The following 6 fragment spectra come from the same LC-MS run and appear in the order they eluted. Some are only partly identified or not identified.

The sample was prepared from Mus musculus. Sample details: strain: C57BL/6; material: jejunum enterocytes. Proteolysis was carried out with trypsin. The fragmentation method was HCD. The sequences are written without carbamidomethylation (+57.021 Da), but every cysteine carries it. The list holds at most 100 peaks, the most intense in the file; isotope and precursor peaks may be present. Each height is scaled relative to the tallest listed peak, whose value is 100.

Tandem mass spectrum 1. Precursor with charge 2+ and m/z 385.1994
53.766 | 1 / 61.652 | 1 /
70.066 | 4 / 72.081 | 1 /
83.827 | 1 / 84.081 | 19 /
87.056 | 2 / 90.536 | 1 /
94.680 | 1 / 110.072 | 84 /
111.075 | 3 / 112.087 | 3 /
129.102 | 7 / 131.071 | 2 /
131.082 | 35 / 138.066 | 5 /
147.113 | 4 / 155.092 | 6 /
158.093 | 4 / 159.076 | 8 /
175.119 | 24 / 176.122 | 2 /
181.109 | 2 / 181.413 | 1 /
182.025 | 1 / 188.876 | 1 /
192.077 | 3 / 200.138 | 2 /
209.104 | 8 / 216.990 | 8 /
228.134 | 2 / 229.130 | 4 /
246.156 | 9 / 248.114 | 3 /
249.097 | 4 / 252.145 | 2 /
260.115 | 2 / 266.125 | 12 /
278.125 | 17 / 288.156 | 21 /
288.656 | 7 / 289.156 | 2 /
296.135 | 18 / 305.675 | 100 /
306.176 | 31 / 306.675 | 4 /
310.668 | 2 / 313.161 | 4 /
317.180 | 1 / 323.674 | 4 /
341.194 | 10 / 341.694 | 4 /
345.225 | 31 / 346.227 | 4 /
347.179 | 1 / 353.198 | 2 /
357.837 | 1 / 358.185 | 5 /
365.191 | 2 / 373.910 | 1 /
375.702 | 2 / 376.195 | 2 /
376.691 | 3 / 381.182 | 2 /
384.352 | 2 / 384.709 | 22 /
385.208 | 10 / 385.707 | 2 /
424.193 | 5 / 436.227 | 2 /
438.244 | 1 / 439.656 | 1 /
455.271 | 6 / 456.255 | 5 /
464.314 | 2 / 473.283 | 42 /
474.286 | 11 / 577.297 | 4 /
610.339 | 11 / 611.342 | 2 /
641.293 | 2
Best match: unknown
Some peaks fit a peptide that may have been co-isolated: SAHQVAR (2+), giving 159.076 = b2, 175.119 = y1, 246.156 = y2, 296.135 = b3, 345.225 = y3, 424.193 = b4, 473.283 = y4, 610.339 = y5

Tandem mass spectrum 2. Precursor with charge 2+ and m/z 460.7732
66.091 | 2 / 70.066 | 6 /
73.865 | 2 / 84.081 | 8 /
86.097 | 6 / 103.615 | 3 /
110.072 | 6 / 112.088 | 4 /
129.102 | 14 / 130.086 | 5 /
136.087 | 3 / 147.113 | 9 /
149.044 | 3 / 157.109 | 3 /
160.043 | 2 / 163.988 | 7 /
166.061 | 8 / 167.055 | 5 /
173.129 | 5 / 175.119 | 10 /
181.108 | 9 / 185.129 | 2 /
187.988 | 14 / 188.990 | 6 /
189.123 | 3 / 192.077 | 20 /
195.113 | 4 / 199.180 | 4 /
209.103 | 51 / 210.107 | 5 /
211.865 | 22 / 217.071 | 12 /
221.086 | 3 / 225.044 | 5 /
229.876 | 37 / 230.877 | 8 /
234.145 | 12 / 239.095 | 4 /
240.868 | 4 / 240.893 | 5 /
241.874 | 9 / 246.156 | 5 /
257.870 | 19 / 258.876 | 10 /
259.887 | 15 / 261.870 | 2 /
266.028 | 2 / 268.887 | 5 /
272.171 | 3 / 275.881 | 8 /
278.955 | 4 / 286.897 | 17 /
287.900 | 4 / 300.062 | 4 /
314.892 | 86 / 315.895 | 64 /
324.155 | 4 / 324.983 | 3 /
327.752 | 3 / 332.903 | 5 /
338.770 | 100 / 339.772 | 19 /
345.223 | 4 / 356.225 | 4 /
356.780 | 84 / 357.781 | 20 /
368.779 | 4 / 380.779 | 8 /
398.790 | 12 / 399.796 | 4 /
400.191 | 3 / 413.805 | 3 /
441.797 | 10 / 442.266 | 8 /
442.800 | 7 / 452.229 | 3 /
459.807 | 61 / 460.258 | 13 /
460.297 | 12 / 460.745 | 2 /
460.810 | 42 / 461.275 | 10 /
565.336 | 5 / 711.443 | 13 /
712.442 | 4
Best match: unknown

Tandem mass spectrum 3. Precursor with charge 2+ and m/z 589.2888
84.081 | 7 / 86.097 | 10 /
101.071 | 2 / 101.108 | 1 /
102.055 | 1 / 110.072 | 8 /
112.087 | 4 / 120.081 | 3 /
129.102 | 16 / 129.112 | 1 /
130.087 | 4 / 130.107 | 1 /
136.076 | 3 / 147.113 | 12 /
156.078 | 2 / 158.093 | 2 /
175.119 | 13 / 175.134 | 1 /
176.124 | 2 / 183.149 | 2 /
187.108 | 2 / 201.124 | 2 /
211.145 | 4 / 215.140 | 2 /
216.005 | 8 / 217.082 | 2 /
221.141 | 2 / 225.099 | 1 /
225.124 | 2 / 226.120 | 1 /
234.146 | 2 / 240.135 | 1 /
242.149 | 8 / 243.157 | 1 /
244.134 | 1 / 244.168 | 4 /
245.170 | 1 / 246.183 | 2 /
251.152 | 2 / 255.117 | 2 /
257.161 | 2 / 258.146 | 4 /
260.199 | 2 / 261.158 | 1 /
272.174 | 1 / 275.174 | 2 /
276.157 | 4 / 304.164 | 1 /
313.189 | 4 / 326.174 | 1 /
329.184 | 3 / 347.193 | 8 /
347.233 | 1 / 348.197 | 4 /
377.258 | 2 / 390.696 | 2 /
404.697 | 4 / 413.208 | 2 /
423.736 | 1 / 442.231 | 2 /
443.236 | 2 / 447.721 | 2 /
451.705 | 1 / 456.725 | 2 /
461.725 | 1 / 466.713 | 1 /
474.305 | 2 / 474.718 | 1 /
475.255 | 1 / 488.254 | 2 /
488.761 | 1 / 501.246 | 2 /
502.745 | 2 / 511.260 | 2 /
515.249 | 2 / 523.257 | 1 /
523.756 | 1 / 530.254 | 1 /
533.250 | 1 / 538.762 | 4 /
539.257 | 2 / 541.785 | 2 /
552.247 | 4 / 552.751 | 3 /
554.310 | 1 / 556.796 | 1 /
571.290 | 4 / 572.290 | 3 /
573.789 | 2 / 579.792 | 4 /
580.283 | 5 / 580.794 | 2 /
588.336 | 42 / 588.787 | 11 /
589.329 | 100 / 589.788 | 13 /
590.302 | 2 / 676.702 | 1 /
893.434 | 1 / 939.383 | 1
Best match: no peptide assigned

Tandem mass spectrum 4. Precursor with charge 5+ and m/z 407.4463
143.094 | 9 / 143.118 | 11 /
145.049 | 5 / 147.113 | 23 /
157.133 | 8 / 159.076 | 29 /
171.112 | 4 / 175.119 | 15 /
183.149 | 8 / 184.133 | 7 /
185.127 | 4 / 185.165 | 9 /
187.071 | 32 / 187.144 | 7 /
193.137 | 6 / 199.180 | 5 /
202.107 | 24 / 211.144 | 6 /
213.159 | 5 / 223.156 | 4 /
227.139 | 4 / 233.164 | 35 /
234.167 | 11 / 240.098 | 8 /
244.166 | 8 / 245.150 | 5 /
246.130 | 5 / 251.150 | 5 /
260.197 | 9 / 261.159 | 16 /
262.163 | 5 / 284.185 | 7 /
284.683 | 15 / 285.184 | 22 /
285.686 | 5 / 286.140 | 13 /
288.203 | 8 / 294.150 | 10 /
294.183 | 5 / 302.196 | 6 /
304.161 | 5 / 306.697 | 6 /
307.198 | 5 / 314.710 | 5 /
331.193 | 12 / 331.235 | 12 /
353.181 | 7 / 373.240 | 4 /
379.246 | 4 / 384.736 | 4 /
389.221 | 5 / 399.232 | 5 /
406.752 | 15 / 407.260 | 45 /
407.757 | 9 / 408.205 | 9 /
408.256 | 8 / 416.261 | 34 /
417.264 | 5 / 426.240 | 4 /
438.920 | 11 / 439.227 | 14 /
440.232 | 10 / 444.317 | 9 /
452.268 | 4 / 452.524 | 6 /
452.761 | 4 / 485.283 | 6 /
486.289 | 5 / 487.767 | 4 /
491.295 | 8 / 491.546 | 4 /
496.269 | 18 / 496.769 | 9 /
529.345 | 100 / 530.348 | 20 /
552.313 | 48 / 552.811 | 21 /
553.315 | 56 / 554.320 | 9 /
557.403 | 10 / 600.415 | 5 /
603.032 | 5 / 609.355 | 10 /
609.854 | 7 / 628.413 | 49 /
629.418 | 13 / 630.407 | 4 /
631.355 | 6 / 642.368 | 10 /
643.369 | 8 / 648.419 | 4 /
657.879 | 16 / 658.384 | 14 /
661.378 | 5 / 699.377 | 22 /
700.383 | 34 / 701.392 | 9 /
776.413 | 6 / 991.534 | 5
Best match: no peptide assigned

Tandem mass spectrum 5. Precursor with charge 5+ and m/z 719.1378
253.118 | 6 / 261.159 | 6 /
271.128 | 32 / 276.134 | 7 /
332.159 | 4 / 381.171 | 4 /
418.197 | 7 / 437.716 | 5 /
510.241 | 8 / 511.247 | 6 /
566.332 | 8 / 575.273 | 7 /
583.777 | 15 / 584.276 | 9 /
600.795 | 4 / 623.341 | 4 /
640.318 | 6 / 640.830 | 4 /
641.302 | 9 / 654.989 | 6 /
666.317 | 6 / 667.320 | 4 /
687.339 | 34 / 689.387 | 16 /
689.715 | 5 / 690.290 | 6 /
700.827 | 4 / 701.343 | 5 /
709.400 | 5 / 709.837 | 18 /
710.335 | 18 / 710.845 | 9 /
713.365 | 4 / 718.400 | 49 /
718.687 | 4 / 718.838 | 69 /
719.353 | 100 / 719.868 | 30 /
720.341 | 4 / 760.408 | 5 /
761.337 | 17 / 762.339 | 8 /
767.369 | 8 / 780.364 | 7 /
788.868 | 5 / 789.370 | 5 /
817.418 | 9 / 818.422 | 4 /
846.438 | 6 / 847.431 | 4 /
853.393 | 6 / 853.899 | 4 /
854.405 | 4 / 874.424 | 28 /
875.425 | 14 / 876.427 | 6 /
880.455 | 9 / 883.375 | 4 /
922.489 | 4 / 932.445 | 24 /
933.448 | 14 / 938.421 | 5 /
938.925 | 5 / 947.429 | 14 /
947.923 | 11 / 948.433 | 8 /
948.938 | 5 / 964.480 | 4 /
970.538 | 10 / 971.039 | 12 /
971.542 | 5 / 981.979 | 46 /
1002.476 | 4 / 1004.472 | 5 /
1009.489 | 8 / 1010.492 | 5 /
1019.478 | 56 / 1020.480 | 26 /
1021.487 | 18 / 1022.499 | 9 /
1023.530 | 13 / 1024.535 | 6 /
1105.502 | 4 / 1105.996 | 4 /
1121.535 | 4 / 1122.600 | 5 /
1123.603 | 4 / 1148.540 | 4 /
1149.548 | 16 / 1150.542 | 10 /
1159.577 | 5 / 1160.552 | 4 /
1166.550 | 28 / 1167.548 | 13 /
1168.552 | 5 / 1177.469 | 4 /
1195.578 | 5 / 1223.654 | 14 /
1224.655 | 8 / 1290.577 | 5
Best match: no peptide assigned

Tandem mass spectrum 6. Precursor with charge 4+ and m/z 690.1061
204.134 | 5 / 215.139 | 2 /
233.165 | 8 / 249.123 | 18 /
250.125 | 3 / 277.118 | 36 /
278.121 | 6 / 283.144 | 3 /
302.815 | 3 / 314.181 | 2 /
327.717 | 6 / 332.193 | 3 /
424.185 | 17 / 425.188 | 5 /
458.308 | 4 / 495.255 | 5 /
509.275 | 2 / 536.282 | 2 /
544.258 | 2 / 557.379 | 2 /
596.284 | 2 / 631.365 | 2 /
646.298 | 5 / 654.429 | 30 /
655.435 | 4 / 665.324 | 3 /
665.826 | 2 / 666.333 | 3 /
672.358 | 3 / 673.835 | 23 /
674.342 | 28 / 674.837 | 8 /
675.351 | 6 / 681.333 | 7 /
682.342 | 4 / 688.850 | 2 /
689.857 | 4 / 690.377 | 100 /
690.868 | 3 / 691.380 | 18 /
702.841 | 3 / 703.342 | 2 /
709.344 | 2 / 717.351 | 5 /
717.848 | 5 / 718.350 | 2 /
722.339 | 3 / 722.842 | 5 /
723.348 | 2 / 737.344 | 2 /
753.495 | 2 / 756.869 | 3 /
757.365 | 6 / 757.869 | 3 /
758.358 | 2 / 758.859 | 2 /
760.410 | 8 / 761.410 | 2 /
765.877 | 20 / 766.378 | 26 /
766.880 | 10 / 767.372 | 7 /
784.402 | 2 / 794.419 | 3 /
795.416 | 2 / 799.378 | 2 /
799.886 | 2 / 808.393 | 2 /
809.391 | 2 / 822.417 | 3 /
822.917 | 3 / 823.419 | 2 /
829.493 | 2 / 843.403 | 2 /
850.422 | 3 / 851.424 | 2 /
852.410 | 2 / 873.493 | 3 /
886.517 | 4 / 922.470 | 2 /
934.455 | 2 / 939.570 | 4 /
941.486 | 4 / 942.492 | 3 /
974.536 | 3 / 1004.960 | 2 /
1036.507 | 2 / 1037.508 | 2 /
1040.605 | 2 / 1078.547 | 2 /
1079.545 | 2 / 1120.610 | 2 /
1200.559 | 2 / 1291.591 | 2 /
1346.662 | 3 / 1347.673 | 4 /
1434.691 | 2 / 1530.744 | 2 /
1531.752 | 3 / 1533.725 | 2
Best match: FYQDLKDRDVTFSPATIEEELIK
Assignment confidence: 60%
Other contenders: -
Peak annotations: 283.144 = a2, 631.365 = y5, 760.410 = y6, 761.410 = y6 13C, 799.378 = b13-H2O^2, 799.886 = b13-NH3^2, 808.393 = b13^2, 873.493 = y7, 934.455 = b16-NH3^2, 974.536 = y8
Probably mixed in: FEFIPSPGNHFIWYQGK (3+), giving 204.134 = y2, 277.118 = b2, 332.193 = y3, 424.185 = b3, 495.255 = y4, 681.333 = y5, 794.419 = y6, 941.486 = y7, 1078.547 = y8, 1346.662 = y11, 1530.744 = y13